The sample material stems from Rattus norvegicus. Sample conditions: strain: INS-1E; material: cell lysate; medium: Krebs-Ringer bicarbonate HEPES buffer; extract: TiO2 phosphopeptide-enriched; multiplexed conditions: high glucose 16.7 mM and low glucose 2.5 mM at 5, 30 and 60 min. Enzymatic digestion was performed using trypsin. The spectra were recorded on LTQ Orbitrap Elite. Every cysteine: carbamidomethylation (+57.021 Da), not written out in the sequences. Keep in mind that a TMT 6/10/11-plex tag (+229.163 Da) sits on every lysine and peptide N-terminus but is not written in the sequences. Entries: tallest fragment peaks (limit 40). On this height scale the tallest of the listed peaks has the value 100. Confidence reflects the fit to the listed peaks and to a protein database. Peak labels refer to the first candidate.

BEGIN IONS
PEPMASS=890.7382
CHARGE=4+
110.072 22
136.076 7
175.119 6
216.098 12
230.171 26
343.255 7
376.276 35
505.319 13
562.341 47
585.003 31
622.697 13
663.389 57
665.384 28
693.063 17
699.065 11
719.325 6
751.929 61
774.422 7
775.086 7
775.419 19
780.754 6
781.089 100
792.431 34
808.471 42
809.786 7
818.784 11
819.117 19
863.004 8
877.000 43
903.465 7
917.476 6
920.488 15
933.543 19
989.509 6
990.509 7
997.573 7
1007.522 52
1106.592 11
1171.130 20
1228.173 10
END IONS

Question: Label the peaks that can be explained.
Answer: 781.089 b16 3+ | 751.929 b9 2+ | 663.389 y4 | 1007.522 y7 | 562.341 y3 | 877.000 b11 2+ | 808.471 b10 2+ | 376.276 y1 | 792.431 y5 | 585.003 b11 3+ | 665.384 b13 3+ | 230.171 tag ion | 110.072 immonium H | 1171.130 b16 2+ | 933.543 b12 2+ | 819.117 b17 3+ isotope | 920.488 y6 | 622.697 b12 3+ | 505.319 y2 | 216.098 internal QS | 699.065 b14 3+ | 818.784 b17 3+ | 1106.592 y8 | 903.465 y6-NH3 | 774.422 y5-H2O | 990.509 y7-H2O isotope | 343.255 b1 | 997.573 b13 2+ | 917.476 b6 | 989.509 y7-H2O

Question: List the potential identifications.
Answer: LTQSEEIKDIHIQTMDLVSQETGEK
Estimated probability: 0.99

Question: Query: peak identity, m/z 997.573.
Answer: The peak at m/z 997.573 is assigned to b13 2+, which represents the first 13 residues (LTQSEEIKDIHIQ), charge 2+.

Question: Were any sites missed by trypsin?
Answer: The enzyme failed to cut after K8, giving a count of 1.